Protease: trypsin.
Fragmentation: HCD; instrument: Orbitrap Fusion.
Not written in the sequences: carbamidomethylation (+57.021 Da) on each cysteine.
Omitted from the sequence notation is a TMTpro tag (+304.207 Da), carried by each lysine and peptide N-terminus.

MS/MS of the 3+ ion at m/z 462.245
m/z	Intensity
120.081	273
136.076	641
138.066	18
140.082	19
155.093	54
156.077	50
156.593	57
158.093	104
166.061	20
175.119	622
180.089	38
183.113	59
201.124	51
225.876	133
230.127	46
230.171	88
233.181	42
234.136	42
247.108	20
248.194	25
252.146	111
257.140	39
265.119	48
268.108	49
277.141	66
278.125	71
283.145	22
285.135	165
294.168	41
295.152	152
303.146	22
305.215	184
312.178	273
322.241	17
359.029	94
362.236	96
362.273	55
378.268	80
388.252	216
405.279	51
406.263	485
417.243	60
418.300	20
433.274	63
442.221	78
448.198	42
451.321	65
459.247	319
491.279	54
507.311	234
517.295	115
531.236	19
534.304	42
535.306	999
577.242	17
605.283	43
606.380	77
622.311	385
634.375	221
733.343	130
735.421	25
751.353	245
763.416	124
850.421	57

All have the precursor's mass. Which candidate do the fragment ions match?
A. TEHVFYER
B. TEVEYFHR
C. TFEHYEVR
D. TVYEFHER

B = TEVEYFHR. b and y ions matched in the spectrum: 4 for A, 12 for B, 2 for C and 2 for D.

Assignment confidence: 99%
Assignments: imm(F) at 120.081, imm(Y) at 136.076, y2^2+ at 156.593, y1-NH3 at 158.093, y1 at 175.119, y3^2+ at 230.127, int FH-CO at 257.140, int FH at 285.135, y2-H2O at 294.168, y2-NH3 at 295.152, y4-NH3^2+ at 303.146, tag ion at 305.215, y2 at 312.178, a1 at 378.268, b1 at 406.263, y3-NH3 at 442.221, int YFH at 448.198, y3 at 459.247, a2 at 507.311, b2-H2O at 517.295, b2 at 535.306, int EYFH at 577.242, y4-NH3 at 605.283, a3 at 606.380, y4 at 622.311, b3 at 634.375, y5-H2O at 733.343, a4 at 735.421, y5 at 751.353, b4 at 763.416, y6 at 850.421